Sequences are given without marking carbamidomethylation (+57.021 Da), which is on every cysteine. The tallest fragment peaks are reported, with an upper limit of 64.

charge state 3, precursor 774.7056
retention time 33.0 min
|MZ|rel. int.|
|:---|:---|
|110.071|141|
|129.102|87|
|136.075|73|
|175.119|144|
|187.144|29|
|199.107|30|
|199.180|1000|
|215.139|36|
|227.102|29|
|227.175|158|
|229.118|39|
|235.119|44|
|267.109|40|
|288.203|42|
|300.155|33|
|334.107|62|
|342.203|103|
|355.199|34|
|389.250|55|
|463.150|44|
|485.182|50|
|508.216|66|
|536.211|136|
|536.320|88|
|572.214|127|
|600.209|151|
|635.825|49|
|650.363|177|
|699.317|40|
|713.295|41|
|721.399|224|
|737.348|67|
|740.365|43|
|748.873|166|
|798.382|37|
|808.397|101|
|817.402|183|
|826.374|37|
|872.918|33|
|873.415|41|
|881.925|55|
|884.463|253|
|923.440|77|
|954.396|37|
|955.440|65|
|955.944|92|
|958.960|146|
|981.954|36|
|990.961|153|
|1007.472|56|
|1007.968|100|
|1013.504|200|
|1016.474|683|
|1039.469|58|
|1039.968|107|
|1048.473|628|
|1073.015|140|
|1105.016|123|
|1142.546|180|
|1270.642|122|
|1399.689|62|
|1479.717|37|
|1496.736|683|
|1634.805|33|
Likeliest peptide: LIDAM(+15.99)EHPEKEEYANFTIR
Conf.: secure
Modifications: oxidation on M5 | Error: -2.1 ppm | Matched intensity: 89% | Measured neutral mass: 2321.095 Da
Interpreted peaks: 110.071 (imm. H); 136.075 (imm. Y); 175.119 (y1); 187.144 (int(TI-CO)); 199.107 (int(PE-CO)); 199.180 (a2); 215.139 (int(TI)); 227.102 (int(PE)); 227.175 (b2); 229.118 (int(ID)); 235.119 (int(HP)); 267.109 (int(EH)); 288.203 (y2); 300.155 (int(IDA)); 334.107 (int(DAM(+15.99))); 342.203 (b3); 355.199 (int(PEK)); 389.250 (y3); 463.150 (int(DAM(+15.99)E)); 485.182 (int(AM(+15.99)EH)); 536.320 (y4); 635.825 (y10++); 650.363 (y5); 699.317 (y17+++); 721.399 (y6); 740.365 (y12-NH3++); 748.873 (y12++); 798.382 (a7); 808.397 (y13-H2O++); 817.402 (y13++); 826.374 (b7); 872.918 (y14-H2O++); 873.415 (y14-NH3++); 881.925 (y14++); 884.463 (y7); 923.440 (y15-CH4SO++); 955.440 (y15++); 955.944 (y15++ isotope); 958.960 (y16-CH4SO++); 981.954 (y16-H2O++); 990.961 (y16++); 1013.504 (y8); 1016.474 (y17-CH4SO++); 1039.469 (y17-H2O++); 1039.968 (y17-NH3++); 1048.473 (y17++); 1073.015 (y18-CH4SO++); 1105.016 (y18++); 1142.546 (y9); 1270.642 (y10); 1399.689 (y11); 1479.717 (y12-NH3); 1496.736 (y12)

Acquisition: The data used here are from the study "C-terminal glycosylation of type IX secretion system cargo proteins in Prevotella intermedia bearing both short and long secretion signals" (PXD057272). Material from Prevotella intermedia ATCC 25611 = DSM 20706 was analysed. Proteins were proteolysed with trypsin. Mass spectrometer used: Orbitrap Fusion Lumos.